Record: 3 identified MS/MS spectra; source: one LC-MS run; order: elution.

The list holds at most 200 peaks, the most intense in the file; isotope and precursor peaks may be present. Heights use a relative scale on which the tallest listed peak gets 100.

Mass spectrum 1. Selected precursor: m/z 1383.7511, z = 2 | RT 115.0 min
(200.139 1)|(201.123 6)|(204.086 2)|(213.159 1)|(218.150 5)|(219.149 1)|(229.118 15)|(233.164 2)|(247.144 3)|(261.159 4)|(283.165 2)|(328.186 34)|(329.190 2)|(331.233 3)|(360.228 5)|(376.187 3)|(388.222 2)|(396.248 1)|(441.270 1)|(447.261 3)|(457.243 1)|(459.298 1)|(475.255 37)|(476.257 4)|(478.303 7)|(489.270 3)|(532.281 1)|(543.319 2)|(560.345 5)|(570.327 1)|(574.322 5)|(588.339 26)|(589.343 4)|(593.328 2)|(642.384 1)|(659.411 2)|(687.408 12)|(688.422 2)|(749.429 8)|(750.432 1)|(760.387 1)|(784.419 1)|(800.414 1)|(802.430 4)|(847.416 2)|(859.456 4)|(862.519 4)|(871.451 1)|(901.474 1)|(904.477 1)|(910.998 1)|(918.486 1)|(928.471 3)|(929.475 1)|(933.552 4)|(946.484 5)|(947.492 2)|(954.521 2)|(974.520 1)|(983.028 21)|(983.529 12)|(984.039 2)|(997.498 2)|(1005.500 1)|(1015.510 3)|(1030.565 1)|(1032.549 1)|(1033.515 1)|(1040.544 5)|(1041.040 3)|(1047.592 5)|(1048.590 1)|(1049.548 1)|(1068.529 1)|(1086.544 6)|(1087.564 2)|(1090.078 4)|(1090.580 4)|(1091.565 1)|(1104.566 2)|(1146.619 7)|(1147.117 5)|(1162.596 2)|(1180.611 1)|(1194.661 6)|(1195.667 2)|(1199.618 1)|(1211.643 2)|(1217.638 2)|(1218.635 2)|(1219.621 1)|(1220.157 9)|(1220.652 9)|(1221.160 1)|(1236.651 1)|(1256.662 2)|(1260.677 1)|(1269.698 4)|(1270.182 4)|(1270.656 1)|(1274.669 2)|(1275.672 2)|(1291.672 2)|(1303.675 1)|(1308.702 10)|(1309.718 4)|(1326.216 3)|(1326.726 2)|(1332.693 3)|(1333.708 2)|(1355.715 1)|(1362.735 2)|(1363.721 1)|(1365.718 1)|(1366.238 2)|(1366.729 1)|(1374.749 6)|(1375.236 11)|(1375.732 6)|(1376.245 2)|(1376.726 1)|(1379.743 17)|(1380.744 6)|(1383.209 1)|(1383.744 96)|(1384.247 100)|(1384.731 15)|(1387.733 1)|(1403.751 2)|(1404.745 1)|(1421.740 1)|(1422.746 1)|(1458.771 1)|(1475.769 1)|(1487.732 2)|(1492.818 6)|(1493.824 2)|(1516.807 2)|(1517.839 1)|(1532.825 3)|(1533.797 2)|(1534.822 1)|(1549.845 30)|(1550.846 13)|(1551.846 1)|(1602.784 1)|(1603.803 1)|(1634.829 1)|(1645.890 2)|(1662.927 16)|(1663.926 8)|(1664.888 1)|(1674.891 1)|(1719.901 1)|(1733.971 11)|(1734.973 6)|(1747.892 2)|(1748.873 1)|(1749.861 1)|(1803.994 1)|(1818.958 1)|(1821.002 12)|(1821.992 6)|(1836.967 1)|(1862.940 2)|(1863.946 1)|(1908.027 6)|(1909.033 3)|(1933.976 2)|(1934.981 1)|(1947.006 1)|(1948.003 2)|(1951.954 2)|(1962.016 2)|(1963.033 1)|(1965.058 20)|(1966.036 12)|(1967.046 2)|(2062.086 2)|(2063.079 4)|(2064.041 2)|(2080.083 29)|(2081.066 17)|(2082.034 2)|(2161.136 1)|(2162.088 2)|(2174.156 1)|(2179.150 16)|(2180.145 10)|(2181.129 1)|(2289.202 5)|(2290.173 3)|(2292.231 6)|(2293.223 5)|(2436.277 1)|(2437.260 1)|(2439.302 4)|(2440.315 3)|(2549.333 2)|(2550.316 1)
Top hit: DIVFLVDGSSALGLANFNAIRDFIAK
Posterior probability: 0.99
Formula: C127H200N32O37; Mass error: +4.5 ppm; Backbone bonds with an ion: 24 of 25; Species: Homo sapiens; Observed mass: 2765.488 Da
Ion assignments:
| m/z | ion |
|---|---|
| 200.139 | y2-18 |
| 201.123 | a2 |
| 213.159 | internal IV |
| 218.150 | y2 |
| 219.149 | internal VF-28 |
| 229.118 | b2 |
| 233.164 | internal FL-28 |
| 247.144 | internal VF |
| 261.159 | internal FL |
| 328.186 | b3 |
| 329.190 | b3 M+1 |
| 331.233 | y3 |
| 360.228 | internal IVF |
| 376.187 | internal DFI |
| 447.261 | a4 |
| 457.243 | b4-18 |
| 459.298 | internal VFLV |
| 475.255 | b4 |
| 476.257 | b4 M+1 |
| 478.303 | y4 |
| 560.345 | a5 |
| 570.327 | b5-18 |
| 588.339 | b5 |
| 589.343 | b5 M+1 |
| 593.328 | y5 |
| 659.411 | a6 |
| 687.408 | b6 |
| 749.429 | y6 |
| 750.432 | y6 M+1 |
| 784.419 | b7-18 |
| 802.430 | b7 |
| 859.456 | b8 |
| 862.519 | y7 |
| 910.998 | y17^2 |
| 918.486 | a9 |
| 928.471 | b9-18 |
| 929.475 | b9-18 M+1 |
| 933.552 | y8 |
| 946.484 | b9 |
| 947.492 | b9 M+1 |
| 954.521 | y18^2 |
| 974.520 | y19-17^2 |
| 983.028 | y19^2 |
| 983.529 | y19^2 M+1 |
| 984.039 | y19^2 M+2 |
| 1015.510 | b10-18 |
| 1030.565 | y9-17 |
| 1033.515 | b10 |
| 1040.544 | y20^2 |
| 1041.040 | y20^2 M+1 |
| 1047.592 | y9 |
| 1048.590 | y9 M+1 |
| 1086.544 | b11-18 |
| 1090.078 | y21^2 |
| 1090.580 | y21^2 M+1 |
| 1104.566 | b11 |
| 1146.619 | y22^2 |
| 1147.117 | y22^2 M+1 |
| 1194.661 | y10 |
| 1195.667 | y10 M+1 |
| 1199.618 | b12-18 |
| 1211.643 | y23-17^2 |
| 1217.638 | b12 |
| 1218.635 | b12 M+1 |
| 1220.157 | y23^2 |
| 1220.652 | y23^2 M+1 |
| 1221.160 | y23^2 M+2 |
| 1256.662 | b13-18 |
| 1260.677 | y24-18^2 |
| 1269.698 | y24^2 |
| 1274.669 | b13 |
| 1275.672 | b13 M+1 |
| 1291.672 | y11-17 |
| 1308.702 | y11 |
| 1326.216 | y25^2 |
| 1326.726 | y25^2 M+1 |
| 1374.749 | prec-18^2 |
| 1375.236 | prec-17^2 |
| 1375.732 | prec-17^2 M+1 |
| 1376.245 | prec-17^2 M+2 |
| 1379.743 | y12 |
| 1380.744 | y12 M+1 |
| 1383.744 | prec^2 |
| 1384.247 | prec^2 M+1 |
| 1387.733 | b14 |
| 1458.771 | b15 |
| 1492.818 | y13 |
| 1493.824 | y13 M+1 |
| 1532.825 | y14-17 |
| 1549.845 | y14 |
| 1550.846 | y14 M+1 |
| 1551.846 | y14 M+2 |
| 1645.890 | y15-17 |
| 1662.927 | y15 |
| 1663.926 | y15 M+1 |
| 1719.901 | b17 |
| 1733.971 | y16 |
| 1734.973 | y16 M+1 |
| 1821.002 | y17 |
| 1821.992 | y17 M+1 |
| 1908.027 | y18 |
| 1909.033 | y18 M+1 |
| 1965.058 | y19 |
| 2062.086 | y20-18 |
| 2063.079 | y20-18 M+1 |
| 2080.083 | y20 |
| 2161.136 | y21-18 |
| 2174.156 | b21 |
| 2179.150 | y21 |
| 2180.145 | y21 M+1 |
| 2289.202 | b22 |
| 2292.231 | y22 |
| 2293.223 | y22 M+1 |
| 2436.277 | b23 |
| 2439.302 | y23 |
| 2440.315 | y23 M+1 |
| 2549.333 | b24 |
| 2550.316 | b24 M+1 |

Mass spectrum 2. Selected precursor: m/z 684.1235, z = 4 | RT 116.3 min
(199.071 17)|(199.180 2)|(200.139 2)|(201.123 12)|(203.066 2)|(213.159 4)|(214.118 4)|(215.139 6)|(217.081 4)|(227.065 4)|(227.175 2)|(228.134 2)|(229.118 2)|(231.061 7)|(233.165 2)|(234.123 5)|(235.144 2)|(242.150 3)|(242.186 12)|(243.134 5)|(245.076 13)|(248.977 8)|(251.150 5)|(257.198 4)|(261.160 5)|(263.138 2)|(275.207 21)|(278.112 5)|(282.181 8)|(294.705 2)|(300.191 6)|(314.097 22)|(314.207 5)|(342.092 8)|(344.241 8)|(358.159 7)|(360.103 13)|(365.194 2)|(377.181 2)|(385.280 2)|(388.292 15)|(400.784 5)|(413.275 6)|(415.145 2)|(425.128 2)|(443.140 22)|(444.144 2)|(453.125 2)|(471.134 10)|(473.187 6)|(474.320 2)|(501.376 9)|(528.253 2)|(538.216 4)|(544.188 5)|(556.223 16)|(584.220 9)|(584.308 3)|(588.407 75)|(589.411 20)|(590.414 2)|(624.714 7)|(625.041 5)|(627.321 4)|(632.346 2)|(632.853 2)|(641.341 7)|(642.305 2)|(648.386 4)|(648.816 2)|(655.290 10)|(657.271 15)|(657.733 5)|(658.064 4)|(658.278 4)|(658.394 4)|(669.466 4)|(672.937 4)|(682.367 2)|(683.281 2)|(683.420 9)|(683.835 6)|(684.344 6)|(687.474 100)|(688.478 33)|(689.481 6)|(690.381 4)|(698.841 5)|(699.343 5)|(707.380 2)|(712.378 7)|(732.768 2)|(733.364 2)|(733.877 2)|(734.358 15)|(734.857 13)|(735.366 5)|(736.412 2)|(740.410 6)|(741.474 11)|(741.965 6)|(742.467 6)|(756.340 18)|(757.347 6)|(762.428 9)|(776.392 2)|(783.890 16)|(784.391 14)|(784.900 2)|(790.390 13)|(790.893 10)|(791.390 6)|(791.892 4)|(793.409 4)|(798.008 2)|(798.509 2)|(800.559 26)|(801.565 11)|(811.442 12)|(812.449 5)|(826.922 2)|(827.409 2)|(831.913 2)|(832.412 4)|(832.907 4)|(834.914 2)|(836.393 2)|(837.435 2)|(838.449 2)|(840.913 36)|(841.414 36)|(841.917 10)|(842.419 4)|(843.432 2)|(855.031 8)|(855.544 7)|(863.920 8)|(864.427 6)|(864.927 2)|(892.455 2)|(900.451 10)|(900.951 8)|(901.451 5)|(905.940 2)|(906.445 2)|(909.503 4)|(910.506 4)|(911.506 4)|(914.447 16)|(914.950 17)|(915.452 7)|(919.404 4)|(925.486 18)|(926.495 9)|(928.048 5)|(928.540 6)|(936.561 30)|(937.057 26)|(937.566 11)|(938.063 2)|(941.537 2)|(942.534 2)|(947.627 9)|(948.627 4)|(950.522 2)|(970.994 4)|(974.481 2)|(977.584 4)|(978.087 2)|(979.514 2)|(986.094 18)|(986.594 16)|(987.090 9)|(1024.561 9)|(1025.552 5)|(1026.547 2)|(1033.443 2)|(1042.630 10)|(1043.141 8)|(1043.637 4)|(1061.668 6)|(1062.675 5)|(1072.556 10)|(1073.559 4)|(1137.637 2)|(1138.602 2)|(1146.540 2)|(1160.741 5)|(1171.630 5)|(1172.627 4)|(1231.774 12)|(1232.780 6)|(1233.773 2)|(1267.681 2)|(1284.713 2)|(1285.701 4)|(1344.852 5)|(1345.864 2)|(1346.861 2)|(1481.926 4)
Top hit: [+42.0106]-M[+15.9949]TDDELVYNIHLAVNFLVSLLKK
Posterior probability: 0.90
Formula: C125H201N29O37S; Mass error: +6.9 ppm; Backbone bonds with an ion: 17 of 22; Species: Homo sapiens; Observed mass: 2732.465 Da
Ion assignments:
| m/z | ion |
|---|---|
| 199.071 | internal TD-18 |
| 199.180 | internal LL-28 |
| 200.139 | internal NI-28 |
| 201.123 | internal SL |
| 203.066 | internal DD-28 |
| 213.159 | internal LV |
| 214.118 | internal VN |
| 215.139 | internal EL-28 |
| 217.081 | internal TD |
| 227.065 | internal DE-18 |
| 227.175 | internal LL |
| 228.134 | internal NI |
| 231.061 | internal DD |
| 233.165 | internal FL-28 |
| 235.144 | internal VY-28 |
| 242.186 | internal LK |
| 243.134 | internal EL |
| 245.076 | internal DE |
| 251.150 | internal IH |
| 257.198 | y2-18 |
| 261.160 | internal FL |
| 263.138 | internal VY |
| 275.207 | y2 |
| 278.112 | internal YN |
| 282.181 | internal LVS-18 |
| 294.705 | y5^2 |
| 300.191 | internal LVS |
| 314.207 | internal SLL |
| 342.092 | internal DDE-18 |
| 344.241 | y6^2 |
| 358.159 | internal DEL |
| 360.103 | internal DDE |
| 365.194 | internal NIH |
| 377.181 | internal VYN |
| 388.292 | y3 |
| 400.784 | y7^2 |
| 413.275 | internal LVSL |
| 473.187 | internal DDEL |
| 474.320 | y8^2 |
| 501.376 | y4 |
| 528.253 | internal YNIH |
| 588.407 | y5 |
| 589.411 | y5 M+1 |
| 590.414 | y5 M+2 |
| 624.714 | y16^3 |
| 657.733 | y17^3 |
| 658.064 | y17^3 M+1 |
| 658.394 | y17^3 M+2 |
| 669.466 | y6-18 |
| 672.937 | y12^2 |
| 687.474 | y6 |
| 688.478 | y6 M+1 |
| 689.481 | y6 M+2 |
| 741.474 | y13^2 |
| 798.008 | y14^2 |
| 798.509 | y14^2 M+1 |
| 800.559 | y7 |
| 801.565 | y7 M+1 |
| 855.031 | y15^2 |
| 928.048 | y16-17^2 |
| 936.561 | y16^2 |
| 937.057 | y16^2 M+1 |
| 937.566 | y16^2 M+2 |
| 938.063 | y16^2 M+3 |
| 947.627 | y8 |
| 948.627 | y8 M+1 |
| 977.584 | y17-17^2 |
| 978.087 | y17-17^2 M+1 |
| 986.094 | y17^2 |
| 986.594 | y17^2 M+1 |
| 987.090 | y17^2 M+2 |
| 1042.630 | y18^2 |
| 1043.141 | y18^2 M+1 |
| 1043.637 | y18^2 M+2 |
| 1061.668 | y9 |
| 1062.675 | y9 M+1 |
| 1160.741 | y10 |
| 1231.774 | y11 |
| 1232.780 | y11 M+1 |
| 1344.852 | y12 |
| 1345.864 | y12 M+1 |
| 1346.861 | y12 M+2 |
| 1481.926 | y13 |

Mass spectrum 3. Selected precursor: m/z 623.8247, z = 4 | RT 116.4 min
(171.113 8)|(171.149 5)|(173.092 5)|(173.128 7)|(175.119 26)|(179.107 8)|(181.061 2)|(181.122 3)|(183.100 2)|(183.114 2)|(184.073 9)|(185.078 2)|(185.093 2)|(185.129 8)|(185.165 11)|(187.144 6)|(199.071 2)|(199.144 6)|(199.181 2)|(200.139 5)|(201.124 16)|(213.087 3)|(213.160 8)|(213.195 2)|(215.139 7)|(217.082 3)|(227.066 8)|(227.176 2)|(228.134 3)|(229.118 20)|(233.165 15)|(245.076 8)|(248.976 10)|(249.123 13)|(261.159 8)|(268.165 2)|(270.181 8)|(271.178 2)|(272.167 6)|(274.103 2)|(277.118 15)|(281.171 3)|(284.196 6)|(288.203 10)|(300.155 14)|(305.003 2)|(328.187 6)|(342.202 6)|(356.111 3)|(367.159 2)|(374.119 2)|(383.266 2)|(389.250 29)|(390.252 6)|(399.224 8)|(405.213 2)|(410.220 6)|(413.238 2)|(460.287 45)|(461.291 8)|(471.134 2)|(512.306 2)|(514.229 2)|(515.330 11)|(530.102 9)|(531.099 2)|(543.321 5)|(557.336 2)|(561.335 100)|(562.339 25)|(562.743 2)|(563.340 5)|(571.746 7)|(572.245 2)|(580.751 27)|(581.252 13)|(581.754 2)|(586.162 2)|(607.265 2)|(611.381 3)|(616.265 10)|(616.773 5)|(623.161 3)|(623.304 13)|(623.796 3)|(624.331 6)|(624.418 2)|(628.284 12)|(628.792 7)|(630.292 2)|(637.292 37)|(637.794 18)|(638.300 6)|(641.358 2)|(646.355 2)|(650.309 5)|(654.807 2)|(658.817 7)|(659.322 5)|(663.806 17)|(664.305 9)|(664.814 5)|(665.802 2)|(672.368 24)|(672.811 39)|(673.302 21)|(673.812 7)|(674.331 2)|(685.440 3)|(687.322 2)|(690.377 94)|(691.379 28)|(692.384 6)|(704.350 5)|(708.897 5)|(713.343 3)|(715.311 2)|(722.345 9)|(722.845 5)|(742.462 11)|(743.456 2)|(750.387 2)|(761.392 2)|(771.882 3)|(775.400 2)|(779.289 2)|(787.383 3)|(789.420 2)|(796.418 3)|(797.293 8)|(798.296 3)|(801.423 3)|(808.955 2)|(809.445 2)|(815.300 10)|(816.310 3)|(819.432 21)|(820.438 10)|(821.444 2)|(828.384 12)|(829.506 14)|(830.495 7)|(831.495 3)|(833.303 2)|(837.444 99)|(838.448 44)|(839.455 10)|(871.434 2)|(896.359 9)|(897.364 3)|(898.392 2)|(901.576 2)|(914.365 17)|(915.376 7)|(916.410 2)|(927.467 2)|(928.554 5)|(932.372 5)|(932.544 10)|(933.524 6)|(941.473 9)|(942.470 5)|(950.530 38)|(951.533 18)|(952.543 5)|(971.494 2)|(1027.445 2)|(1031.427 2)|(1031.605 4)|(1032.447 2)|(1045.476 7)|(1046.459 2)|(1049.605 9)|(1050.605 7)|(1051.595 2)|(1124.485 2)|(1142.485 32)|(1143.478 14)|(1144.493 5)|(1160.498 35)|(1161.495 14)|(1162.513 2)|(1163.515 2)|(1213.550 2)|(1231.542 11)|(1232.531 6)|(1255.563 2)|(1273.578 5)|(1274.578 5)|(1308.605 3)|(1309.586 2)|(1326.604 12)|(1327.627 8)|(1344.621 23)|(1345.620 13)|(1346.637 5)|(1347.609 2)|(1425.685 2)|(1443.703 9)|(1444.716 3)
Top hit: EDEDDKTVLDLAVVLFETATLR
Posterior probability: 0.99
Formula: C109H178N26O40; Mass error: +0.1 ppm; Backbone bonds with an ion: 16 of 21; Species: Homo sapiens; Observed mass: 2491.270 Da
Ion assignments:
| m/z | ion |
|---|---|
| 171.113 | internal AV |
| 171.149 | internal VV-28 |
| 173.092 | internal TA |
| 173.128 | internal TV-28 |
| 175.119 | y1 |
| 183.114 | internal TV-18 |
| 185.129 | internal LA |
| 185.165 | internal VL-28 |
| 187.144 | internal TL-28 |
| 199.144 | internal VV |
| 201.124 | internal TV |
| 213.160 | internal VL |
| 215.139 | internal TL |
| 217.082 | a2 |
| 227.066 | b2-18 |
| 229.118 | internal LD |
| 233.165 | internal LF-28 |
| 245.076 | b2 |
| 249.123 | internal FE-28 |
| 261.159 | internal LF |
| 270.181 | internal AVV |
| 271.178 | y2-17 |
| 272.167 | y5-18^2 |
| 277.118 | internal FE |
| 281.171 | y5^2 |
| 284.196 | internal LAV |
| 288.203 | y2 |
| 300.155 | internal DLA |
| 328.187 | internal VLD |
| 342.202 | internal LDL |
| 356.111 | b3-18 |
| 374.119 | b3 |
| 383.266 | internal LAVV |
| 389.250 | y3 |
| 390.252 | y3 M+1 |
| 399.224 | internal DLAV |
| 410.220 | y7-18^2 |
| 413.238 | internal LDLA |
| 460.287 | y4 |
| 461.291 | y4 M+1 |
| 471.134 | b4-18 |
| 514.229 | b9-18^2 |
| 543.321 | y5-18 |
| 561.335 | y5 |
| 562.339 | y5 M+1 |
| 563.340 | y5 M+2 |
| 571.746 | b10-18^2 |
| 572.245 | b10-18^2 M+1 |
| 580.751 | b10^2 |
| 581.252 | b10^2 M+1 |
| 581.754 | b10^2 M+2 |
| 586.162 | b5-18 |
| 628.284 | b11-18^2 |
| 637.292 | b11^2 |
| 637.794 | b11^2 M+1 |
| 638.300 | b11^2 M+2 |
| 663.806 | b12-18^2 |
| 664.305 | b12-18^2 M+1 |
| 672.368 | y6-18 |
| 672.811 | b12^2 |
| 690.377 | y6 |
| 691.379 | y6 M+1 |
| 692.384 | y6 M+2 |
| 713.343 | b13-18^2 |
| 722.345 | b13^2 |
| 722.845 | b13^2 M+1 |
| 771.882 | b14^2 |
| 815.300 | b7-18 |
| 816.310 | b7-18 M+1 |
| 819.432 | y7-18 |
| 820.438 | y7-18 M+1 |
| 821.444 | y7-18 M+2 |
| 830.495 | y15^2 |
| 837.444 | y7 |
| 838.448 | y7 M+1 |
| 839.455 | y7 M+2 |
| 914.365 | b8-18 |
| 915.376 | b8-18 M+1 |
| 950.530 | y8 |
| 951.533 | y8 M+1 |
| 952.543 | y8 M+2 |
| 1045.476 | b9 |
| 1049.605 | y9 |
| 1050.605 | y9 M+1 |
| 1142.485 | b10-18 |
| 1160.498 | b10 |
| 1161.495 | b10 M+1 |
| 1255.563 | b11-18 |
| 1273.578 | b11 |
| 1274.578 | b11 M+1 |
| 1326.604 | b12-18 |
| 1344.621 | b12 |
| 1345.620 | b12 M+1 |
| 1425.685 | b13-18 |

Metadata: Sample: Homo sapiens. Sample details: material: lung tissue; clinical group: lung adenocarcinoma tumor; method: nanoLC-MS/MS, Q Exactive Plus, data-dependent, label-free. Proteins were cut into peptides with trypsin. MS/MS fragmentation: HCD.